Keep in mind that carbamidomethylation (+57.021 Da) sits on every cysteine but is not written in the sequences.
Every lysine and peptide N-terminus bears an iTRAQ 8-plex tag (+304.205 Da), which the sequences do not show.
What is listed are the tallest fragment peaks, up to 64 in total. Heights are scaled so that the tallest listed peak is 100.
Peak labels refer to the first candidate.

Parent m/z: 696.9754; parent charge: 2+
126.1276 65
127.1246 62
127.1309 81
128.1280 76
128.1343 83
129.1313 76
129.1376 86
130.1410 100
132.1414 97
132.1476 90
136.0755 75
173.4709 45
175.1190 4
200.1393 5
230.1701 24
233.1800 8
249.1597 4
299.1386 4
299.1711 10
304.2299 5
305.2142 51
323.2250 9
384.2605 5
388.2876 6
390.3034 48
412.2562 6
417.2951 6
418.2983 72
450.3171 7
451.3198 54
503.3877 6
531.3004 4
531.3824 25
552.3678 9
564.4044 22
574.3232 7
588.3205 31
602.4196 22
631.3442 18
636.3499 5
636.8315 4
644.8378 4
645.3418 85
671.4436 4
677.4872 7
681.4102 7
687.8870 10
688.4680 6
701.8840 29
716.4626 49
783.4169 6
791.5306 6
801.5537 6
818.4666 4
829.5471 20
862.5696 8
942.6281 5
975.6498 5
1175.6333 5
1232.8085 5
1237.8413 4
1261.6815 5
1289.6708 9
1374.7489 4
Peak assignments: y(1) = 451.3198; y(2) = 564.4044; y(3) = 677.4872; y(4) = 791.5306; y(5) = 862.5696; y(6) = 975.6498; b(1) = 418.2983; b(2) = 531.3824; b(3) = 602.4196; b(4) = 716.4626; b(5) = 829.5471; b(6) = 942.6281; a(1) = 390.3034; a(2) = 503.3877; a(5) = 801.5537; parent-NH3++ = 688.4680; IAN internal = 299.1711; IANI internal = 412.2562; whole tag = 305.2142
Sequences that fit: {"IIANIIK": "70%", "ILANILK": "25%"}
The I/L forms fit the peaks equally well.

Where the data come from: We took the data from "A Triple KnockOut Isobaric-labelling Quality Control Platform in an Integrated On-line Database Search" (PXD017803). The sample is from Saccharomyces cerevisiae. Protease used: trypsin. Precursors were fragmented using HCD.